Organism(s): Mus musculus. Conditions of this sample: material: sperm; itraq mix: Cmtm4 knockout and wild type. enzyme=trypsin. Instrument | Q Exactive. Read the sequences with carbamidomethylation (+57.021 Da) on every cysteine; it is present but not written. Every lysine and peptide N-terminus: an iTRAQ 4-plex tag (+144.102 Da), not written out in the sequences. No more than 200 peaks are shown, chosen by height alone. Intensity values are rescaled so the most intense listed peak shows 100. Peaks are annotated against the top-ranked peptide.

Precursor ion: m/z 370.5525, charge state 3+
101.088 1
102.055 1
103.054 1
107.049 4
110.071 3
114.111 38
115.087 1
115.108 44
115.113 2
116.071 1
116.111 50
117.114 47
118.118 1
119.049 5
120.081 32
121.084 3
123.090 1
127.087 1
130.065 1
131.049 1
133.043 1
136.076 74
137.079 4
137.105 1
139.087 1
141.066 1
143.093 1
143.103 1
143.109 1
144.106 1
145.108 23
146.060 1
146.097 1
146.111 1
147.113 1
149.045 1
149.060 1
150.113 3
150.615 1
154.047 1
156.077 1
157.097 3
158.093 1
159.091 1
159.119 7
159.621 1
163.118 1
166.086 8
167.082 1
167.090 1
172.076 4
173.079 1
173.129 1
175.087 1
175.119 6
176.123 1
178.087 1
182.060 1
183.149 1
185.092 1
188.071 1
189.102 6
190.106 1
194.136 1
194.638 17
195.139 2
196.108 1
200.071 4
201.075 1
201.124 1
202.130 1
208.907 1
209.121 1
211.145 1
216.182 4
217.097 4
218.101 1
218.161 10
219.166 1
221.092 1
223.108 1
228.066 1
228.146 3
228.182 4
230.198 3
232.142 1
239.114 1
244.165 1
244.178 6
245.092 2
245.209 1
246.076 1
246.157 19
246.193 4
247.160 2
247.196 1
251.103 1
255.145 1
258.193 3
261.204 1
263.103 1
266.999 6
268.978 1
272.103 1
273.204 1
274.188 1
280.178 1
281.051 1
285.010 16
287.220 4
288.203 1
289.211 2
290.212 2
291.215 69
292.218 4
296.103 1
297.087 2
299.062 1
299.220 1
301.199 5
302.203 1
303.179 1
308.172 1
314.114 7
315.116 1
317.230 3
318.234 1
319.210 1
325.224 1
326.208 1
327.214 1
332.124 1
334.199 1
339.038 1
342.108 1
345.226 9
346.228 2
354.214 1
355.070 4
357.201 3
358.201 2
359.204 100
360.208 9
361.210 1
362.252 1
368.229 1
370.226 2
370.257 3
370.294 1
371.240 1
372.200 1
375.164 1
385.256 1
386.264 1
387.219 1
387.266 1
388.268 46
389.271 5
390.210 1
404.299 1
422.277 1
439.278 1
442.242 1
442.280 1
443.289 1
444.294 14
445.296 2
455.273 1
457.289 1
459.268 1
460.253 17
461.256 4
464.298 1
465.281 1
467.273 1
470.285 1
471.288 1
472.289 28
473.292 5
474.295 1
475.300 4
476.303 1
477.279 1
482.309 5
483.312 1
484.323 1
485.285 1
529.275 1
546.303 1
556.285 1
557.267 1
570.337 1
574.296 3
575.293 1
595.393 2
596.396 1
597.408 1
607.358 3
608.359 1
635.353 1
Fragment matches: [(114.111, "reporter ion"), (115.108, "reporter ion"), (115.113, "reporter ion"), (116.111, "reporter ion"), (117.114, "reporter ion"), (118.118, "reporter ion isotope"), (136.076, "imm. Y"), (137.079, "imm. Y isotope"), (145.108, "intact tag"), (146.111, "intact tag isotope"), (157.097, "SP-CO internal"), (167.082, "SP-H2O internal"), (185.092, "SP internal"), (194.638, "y2++"), (195.139, "y2++ isotope"), (216.182, "a1+"), (223.108, "YS-CO internal"), (244.178, "b1+"), (251.103, "YS internal"), (273.204, "y1-H2O+"), (274.188, "y1-NH3+"), (291.215, "y1+"), (292.218, "y1+ isotope"), (359.204, "b2+"), (360.208, "b2+ isotope"), (361.210, "b2+ 2nd isotope"), (370.257, "y2-H2O+"), (388.268, "y2+"), (389.271, "y2+ isotope"), (444.294, "a3+"), (445.296, "a3+ isotope"), (457.289, "y3-H2O+"), (472.289, "b3+"), (473.292, "b3+ isotope"), (474.295, "b3+ 2nd isotope"), (475.300, "y3+"), (476.303, "y3+ isotope"), (607.358, "a4+"), (608.359, "a4+ isotope"), (635.353, "b4+")]
First choice: VDLYSPK - firm, 99%
PTMs: only the fixed ones; Molecular formula: C46[13C]6H84N10[15N]2O14; Neutral mass: 1108.636 Da